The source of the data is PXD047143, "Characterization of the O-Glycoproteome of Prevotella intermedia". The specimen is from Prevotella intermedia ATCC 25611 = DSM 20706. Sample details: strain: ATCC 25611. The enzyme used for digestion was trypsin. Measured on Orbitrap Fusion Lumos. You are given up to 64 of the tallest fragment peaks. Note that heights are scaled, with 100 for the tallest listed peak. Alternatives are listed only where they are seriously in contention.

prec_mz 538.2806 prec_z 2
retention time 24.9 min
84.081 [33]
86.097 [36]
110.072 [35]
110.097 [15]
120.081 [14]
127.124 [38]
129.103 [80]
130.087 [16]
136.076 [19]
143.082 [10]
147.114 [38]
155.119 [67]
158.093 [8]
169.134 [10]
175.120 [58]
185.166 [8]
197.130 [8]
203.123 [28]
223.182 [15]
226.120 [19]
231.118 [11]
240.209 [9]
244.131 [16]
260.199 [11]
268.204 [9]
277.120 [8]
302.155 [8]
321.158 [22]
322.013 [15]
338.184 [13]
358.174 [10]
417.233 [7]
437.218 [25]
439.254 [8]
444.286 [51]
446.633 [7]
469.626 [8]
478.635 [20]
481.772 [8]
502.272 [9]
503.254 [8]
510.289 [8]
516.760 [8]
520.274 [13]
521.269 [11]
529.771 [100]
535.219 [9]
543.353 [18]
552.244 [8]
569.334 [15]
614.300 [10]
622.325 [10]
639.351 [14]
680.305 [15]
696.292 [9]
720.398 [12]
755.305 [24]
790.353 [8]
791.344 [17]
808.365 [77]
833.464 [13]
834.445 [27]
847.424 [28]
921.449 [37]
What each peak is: 529.771 p-NH3 2+; 808.365 y6; 155.119 b1; 175.120 y1; 127.124 a1; 921.449 y7; 86.097 immonium L/I; 84.081 immonium K-NH3; 437.218 y3; 791.344 y6-NH3; 680.305 y5; 639.351 b5; 120.081 immonium F; 622.325 b5-NH3; 268.204 b2; 240.209 a2; 535.219 y4-NH3; 790.353 y6-H2O; 158.093 y1-NH3; 552.244 y4
Ranked matches:
1) [+26.0157]-KIQQDFDR | fairly confident
PTMs: an acetaldehyde adduct on the N-terminus
Precursor mass error: +0.8 ppm
Share of listed intensity explained: 44%
Cleavages seen: 6 of 7
Measured neutral mass: 1074.547 Da